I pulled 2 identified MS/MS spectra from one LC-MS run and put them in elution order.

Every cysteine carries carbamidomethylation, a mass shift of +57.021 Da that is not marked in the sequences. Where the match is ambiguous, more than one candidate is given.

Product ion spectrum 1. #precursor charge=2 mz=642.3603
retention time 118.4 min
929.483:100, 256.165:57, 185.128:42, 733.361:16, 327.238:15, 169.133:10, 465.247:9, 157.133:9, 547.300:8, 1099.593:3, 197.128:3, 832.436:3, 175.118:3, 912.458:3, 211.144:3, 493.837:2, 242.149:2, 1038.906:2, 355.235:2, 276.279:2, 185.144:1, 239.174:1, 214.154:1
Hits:
1. IAAVPVGEAMLGR, probability 99%
Elemental formula: C56H98N16O16S; Calculated monoisotopic mass: 1282.7067 Da; Share of listed intensity explained: 96%; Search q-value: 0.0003
Interpreted peaks: y9+ (929.483) | b3+ (256.165) | b2+ (185.128) | y7+ (733.361) | a4+ (327.238) | internal-VP-CO (169.133) | y9++ (465.247) | a2+ (157.133) | y5+ (547.300) | y11+ (1099.593) | internal-VP (197.128) | y8+ (832.436) | y1+ (175.118) | y9-NH3+ (912.458) | internal-AAV (242.149) | b4+ (355.235)

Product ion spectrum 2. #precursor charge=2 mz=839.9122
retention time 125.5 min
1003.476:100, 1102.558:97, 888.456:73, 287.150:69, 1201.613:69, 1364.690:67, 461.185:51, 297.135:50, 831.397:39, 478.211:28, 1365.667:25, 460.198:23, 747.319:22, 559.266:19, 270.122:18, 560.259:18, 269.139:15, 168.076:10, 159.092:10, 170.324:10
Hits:
1. QWYVVDAENQTLGR, probability 90%
Elemental formula: C74H111N21O24; Calculated monoisotopic mass: 1677.8111 Da; Share of listed intensity explained: 88%; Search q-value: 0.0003
Interpreted peaks: y9+ (1003.476) | y10+ (1102.558) | y8+ (888.456) | a2+ (287.150) | y11+ (1201.613) | y12+ (1364.690) | b3-NH3+ (461.185) | b2-H2O+ (297.135) | precursor-NH3++ (831.397) | b3+ (478.211) | b3-H2O+ (460.198) | b4-H2O+ (559.266) | b4-NH3+ (560.259) | W immonium (159.092)

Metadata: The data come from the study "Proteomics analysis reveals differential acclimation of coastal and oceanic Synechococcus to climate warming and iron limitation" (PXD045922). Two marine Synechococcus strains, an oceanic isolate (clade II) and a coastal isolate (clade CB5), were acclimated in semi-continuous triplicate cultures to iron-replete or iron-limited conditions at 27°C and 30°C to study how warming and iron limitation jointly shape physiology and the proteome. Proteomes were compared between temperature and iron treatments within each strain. Cells filtered onto 0.2 µm filters, proteins extracted in HEPES buffer and digested with trypsin on magnetic beads; nano reverse-phase C18 LC with 220 min gradient on Q Exactive, data-dependent top-15 MS/MS; spectral counting. The proteins had been digested by trypsin. The peptides were measured on Q Exactive.